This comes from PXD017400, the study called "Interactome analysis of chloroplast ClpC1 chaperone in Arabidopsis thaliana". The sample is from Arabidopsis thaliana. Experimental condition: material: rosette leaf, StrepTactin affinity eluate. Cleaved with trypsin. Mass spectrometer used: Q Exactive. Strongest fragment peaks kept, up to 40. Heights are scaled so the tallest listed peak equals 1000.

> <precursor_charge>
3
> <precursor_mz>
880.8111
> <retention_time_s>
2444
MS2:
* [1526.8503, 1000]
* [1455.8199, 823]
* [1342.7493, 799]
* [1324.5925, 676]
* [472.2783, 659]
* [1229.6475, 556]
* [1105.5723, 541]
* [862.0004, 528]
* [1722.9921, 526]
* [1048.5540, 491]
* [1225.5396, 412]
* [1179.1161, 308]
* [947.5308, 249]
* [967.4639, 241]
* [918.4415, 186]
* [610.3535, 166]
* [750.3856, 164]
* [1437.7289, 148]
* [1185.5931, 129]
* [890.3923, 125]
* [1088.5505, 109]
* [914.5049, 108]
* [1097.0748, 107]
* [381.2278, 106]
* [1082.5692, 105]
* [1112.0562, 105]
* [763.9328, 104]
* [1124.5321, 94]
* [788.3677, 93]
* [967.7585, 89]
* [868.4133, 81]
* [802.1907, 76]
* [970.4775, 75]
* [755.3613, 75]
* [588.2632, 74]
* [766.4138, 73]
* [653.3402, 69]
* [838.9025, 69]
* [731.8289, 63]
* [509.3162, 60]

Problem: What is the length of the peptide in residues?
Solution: Its length is 24 residues.

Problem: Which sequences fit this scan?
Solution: VALFNSDGNPVAILSDIEIYKHPK (almost certain)

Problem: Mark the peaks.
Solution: 381.2278 [y3], 509.3162 [y4], 763.9328 [y13(2+)], 862.0004 [y15(2+)], 914.5049 [y7], 918.4415 [b9], 947.5308 [y17(2+)], 1048.5540 [y19(2+)], 1097.0748 [y20-17(2+)], 1105.5723 [y20(2+)], 1179.1161 [y21(2+)], 1185.5931 [b12], 1229.6475 [y10], 1342.7493 [y11], 1455.8199 [y12], 1526.8503 [y13], 1722.9921 [y15]